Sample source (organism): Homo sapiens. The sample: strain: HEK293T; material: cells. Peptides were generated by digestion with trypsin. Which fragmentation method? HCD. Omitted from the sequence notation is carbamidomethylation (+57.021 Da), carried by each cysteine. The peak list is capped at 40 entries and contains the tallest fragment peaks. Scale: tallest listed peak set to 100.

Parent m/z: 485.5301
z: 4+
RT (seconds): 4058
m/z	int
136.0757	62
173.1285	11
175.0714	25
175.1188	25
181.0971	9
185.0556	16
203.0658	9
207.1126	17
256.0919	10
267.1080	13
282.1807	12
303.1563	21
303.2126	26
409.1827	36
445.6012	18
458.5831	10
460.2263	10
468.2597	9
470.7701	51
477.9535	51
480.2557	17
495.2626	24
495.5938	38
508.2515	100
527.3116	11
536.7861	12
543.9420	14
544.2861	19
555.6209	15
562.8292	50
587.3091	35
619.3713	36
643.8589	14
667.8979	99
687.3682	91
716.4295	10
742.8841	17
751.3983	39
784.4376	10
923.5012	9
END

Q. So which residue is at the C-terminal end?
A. Arginine, i.e. R.

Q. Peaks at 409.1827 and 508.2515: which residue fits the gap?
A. Gap: 99.0688 | Match: valine (V) | Residue mass: 99.0684

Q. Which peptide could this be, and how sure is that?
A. HEAAVPPLAIPSARPEKR (99%)

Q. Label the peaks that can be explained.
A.
* 175.1188 = y1
* 267.1080 = b2
* 282.1807 = int. PLA
* 303.1563 = b6++
* 303.2126 = y2
* 409.1827 = b4
* 445.6012 = y12+++
* 470.7701 = y8++
* 477.9535 = y13+++
* 480.2557 = a5
* 508.2515 = b5
* 527.3116 = y9++
* 562.8292 = y10++
* 619.3713 = y11++
* 667.8979 = y12++
* 716.4295 = y13++
* 923.5012 = y8-NH3

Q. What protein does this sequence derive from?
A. Zinc finger CCCH domain-containing protein 14 (ZC3H14, Q6PJT7), residues 110 to 127.